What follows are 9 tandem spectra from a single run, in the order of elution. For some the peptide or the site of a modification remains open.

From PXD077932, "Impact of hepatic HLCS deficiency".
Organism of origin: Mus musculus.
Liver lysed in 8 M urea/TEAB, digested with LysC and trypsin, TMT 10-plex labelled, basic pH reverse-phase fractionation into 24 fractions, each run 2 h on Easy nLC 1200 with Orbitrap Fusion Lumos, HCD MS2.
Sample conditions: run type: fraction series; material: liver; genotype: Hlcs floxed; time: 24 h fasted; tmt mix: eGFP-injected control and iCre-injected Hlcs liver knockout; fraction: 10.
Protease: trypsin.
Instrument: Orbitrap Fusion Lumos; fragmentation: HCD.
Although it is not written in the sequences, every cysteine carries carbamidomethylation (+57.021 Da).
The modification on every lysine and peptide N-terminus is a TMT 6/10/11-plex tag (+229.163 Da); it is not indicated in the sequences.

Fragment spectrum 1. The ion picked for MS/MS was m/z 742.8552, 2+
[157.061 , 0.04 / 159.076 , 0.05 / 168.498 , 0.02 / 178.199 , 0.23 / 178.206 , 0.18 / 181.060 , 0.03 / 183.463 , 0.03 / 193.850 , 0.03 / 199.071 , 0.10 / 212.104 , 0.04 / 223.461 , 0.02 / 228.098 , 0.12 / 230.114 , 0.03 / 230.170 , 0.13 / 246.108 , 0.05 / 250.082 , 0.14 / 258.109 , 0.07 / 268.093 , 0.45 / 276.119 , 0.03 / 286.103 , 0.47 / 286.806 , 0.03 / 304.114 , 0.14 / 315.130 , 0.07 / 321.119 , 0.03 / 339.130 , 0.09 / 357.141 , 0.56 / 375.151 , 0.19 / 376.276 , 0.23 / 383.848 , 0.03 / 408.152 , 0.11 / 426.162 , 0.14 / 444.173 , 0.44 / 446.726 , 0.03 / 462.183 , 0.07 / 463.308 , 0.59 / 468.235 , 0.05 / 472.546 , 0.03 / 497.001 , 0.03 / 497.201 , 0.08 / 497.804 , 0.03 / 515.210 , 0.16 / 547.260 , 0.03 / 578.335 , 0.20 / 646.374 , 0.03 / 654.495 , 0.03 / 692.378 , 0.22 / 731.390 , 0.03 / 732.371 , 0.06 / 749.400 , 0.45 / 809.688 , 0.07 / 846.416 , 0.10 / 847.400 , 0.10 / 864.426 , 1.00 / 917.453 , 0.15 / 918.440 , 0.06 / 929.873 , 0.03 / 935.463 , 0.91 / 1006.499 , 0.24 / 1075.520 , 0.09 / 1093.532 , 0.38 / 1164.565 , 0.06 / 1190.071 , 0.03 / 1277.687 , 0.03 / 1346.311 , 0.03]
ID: no peptide assigned
Precursor neutral mass: 1483.696 Da

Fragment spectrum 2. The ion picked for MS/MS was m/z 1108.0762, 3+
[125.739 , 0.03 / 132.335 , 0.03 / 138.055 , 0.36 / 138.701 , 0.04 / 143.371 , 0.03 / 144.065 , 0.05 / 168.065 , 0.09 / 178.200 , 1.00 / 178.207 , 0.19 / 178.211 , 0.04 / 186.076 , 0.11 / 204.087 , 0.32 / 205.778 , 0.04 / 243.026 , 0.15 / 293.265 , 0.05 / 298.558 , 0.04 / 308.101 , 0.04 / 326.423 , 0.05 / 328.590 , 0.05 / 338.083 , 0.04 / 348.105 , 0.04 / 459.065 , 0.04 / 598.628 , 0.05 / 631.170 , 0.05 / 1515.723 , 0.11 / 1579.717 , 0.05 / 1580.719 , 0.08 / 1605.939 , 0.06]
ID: none found
Precursor neutral mass: 3321.207 Da

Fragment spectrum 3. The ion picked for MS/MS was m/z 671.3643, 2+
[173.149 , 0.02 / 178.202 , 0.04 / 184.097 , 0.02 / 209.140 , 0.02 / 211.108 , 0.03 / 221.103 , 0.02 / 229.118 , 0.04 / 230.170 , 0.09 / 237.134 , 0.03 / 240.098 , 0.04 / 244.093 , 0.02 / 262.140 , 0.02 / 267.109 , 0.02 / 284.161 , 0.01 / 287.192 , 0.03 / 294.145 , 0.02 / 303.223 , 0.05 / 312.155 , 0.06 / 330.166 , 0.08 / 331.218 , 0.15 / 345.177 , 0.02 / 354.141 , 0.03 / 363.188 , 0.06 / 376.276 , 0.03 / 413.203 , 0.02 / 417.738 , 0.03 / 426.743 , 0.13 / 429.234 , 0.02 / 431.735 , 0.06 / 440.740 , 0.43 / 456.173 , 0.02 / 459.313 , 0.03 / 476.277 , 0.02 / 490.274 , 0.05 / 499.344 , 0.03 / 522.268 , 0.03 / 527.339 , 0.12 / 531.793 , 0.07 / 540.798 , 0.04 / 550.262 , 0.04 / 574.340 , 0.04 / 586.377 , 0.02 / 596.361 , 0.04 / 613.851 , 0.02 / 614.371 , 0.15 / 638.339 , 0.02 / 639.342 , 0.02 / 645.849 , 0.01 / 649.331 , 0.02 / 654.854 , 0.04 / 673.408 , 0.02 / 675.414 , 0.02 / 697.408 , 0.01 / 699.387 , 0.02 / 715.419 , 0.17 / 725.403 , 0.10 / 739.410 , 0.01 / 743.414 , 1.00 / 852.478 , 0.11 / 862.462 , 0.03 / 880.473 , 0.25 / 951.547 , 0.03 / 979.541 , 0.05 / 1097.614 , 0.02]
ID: unknown
Precursor neutral mass: 1340.714 Da

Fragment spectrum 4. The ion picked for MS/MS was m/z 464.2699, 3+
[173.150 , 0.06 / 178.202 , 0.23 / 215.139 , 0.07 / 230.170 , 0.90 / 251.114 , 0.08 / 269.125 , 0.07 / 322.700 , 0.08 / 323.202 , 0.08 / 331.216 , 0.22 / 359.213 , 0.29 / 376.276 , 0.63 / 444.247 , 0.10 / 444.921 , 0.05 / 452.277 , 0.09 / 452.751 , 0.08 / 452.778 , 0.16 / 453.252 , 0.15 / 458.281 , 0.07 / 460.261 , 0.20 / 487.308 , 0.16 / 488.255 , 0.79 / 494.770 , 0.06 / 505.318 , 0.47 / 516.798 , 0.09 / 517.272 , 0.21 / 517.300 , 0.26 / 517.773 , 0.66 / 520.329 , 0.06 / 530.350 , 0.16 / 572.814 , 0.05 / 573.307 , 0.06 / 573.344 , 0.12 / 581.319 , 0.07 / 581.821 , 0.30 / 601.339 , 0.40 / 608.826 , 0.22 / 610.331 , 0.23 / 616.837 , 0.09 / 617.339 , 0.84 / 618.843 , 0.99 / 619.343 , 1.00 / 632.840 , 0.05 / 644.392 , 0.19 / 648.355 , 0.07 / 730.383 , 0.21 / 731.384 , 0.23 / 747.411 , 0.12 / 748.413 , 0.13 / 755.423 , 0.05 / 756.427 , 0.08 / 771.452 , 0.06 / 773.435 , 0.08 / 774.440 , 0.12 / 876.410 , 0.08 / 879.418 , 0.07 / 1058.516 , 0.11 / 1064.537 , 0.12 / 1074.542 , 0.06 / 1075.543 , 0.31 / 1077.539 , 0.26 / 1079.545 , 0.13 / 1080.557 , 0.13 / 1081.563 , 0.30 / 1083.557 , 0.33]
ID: EELEREK 0.90
Precursor neutral mass: 1389.788 Da
Identified fragments:
230.170,cleaved tag
322.700,y(3)-17(2+)
331.216,y(3)(2+)
359.213,b(1)
376.276,y(1)
452.277,y(5)(2+)
460.261,a(2)
487.308,y(2)-18
488.255,b(2)
505.318,y(2)
516.798,y(6)(2+)
573.344,a(3)
601.339,b(3)
644.392,y(3)-17
730.383,b(4)
773.435,y(4)-17

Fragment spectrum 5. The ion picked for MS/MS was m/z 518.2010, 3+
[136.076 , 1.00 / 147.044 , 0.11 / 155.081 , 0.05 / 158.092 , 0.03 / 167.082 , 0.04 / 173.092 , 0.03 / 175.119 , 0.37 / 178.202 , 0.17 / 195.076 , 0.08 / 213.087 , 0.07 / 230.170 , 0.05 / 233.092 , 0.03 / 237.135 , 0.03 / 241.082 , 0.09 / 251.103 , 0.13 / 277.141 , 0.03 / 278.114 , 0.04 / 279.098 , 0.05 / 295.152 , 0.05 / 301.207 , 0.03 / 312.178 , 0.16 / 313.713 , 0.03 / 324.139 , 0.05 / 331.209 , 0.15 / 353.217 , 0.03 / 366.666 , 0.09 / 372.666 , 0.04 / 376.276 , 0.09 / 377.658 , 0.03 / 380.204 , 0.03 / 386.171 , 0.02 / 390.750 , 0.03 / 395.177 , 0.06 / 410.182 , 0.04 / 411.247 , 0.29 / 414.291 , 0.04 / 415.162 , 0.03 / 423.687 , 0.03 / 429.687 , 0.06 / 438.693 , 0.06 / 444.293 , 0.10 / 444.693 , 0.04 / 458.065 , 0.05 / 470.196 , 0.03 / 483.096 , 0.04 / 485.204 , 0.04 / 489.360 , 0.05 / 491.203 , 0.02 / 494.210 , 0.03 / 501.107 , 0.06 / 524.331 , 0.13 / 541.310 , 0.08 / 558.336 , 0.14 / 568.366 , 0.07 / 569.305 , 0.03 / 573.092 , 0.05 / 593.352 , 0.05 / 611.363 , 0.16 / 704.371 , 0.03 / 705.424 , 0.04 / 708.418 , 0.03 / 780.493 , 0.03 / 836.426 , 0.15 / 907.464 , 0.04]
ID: unidentified
Precursor neutral mass: 1551.581 Da

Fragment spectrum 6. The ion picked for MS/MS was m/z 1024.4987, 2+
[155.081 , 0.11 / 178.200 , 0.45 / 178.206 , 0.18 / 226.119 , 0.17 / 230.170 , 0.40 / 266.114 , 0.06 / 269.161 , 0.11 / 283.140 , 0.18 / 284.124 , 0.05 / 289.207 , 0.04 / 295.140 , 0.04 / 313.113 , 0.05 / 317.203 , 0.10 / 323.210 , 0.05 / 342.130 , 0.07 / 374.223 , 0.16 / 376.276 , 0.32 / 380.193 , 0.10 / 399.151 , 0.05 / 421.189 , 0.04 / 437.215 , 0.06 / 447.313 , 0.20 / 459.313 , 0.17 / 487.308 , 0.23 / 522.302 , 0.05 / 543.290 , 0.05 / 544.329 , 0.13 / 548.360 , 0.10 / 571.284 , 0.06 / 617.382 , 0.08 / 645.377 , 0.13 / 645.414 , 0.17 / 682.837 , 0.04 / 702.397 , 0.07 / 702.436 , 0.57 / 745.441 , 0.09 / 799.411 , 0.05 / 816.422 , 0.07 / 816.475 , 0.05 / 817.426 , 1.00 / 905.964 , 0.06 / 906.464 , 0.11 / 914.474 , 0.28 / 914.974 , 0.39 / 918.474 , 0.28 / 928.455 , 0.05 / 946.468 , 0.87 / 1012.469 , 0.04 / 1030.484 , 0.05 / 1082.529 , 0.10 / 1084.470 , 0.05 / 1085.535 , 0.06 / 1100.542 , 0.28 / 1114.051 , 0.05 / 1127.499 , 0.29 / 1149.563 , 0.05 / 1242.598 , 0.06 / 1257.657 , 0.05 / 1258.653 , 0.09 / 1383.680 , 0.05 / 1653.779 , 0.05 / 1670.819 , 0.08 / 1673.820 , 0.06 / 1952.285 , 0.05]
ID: unidentified
Precursor neutral mass: 2046.983 Da

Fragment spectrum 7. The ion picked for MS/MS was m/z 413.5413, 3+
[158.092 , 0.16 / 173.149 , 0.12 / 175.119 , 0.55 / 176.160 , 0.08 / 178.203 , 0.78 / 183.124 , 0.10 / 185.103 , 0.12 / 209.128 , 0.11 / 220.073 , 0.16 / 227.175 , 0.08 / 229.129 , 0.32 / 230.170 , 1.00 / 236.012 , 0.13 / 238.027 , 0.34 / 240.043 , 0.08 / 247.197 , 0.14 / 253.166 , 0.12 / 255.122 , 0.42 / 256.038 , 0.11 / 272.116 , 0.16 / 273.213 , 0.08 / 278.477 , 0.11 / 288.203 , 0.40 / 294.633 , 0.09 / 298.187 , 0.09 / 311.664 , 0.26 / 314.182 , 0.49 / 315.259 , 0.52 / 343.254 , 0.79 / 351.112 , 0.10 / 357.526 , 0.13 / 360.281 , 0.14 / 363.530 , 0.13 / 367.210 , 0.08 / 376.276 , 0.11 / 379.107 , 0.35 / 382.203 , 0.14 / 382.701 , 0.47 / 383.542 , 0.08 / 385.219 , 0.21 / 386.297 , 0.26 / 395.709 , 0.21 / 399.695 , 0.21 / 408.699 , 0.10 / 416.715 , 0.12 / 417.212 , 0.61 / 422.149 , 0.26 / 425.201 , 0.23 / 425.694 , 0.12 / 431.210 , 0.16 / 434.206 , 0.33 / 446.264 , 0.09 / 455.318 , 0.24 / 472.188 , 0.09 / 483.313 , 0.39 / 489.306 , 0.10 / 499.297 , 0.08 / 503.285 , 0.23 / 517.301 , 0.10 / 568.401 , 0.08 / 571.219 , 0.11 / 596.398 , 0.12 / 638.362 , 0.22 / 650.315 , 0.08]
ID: none found
Precursor neutral mass: 1237.602 Da

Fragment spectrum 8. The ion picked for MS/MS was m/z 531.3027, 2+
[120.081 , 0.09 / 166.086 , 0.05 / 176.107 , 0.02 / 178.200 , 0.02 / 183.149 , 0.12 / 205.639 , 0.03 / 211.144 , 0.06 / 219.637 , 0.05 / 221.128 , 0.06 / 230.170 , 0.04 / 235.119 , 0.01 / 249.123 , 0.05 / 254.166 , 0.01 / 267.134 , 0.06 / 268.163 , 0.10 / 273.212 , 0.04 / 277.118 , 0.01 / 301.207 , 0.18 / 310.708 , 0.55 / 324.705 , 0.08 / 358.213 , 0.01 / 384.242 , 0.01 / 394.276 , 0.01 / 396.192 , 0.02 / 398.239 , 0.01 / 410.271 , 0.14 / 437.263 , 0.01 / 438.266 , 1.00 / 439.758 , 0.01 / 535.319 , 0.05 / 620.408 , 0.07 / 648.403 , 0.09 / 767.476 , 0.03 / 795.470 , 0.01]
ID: unidentified
Precursor neutral mass: 1060.591 Da

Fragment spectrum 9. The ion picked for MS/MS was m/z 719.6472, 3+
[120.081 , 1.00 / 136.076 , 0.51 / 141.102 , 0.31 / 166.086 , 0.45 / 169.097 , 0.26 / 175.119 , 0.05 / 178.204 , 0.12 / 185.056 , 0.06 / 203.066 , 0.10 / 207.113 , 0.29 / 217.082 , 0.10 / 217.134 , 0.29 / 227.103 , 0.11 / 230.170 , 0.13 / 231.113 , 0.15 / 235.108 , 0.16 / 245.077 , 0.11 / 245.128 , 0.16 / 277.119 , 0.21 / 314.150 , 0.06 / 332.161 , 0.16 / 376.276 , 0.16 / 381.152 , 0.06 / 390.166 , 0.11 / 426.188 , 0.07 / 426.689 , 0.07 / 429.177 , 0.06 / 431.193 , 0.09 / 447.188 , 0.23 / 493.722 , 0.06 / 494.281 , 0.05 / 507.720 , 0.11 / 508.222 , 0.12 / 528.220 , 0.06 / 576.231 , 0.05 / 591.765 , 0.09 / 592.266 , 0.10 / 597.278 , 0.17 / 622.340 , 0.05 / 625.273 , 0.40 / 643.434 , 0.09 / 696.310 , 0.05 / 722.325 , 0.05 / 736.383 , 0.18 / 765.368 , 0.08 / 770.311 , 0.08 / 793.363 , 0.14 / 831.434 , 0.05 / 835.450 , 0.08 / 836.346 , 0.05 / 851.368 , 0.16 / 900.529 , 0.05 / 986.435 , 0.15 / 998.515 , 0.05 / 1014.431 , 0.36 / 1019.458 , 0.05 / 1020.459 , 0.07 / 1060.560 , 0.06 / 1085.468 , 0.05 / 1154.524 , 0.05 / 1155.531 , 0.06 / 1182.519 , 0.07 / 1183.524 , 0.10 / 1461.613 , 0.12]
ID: none found
Precursor neutral mass: 2155.920 Da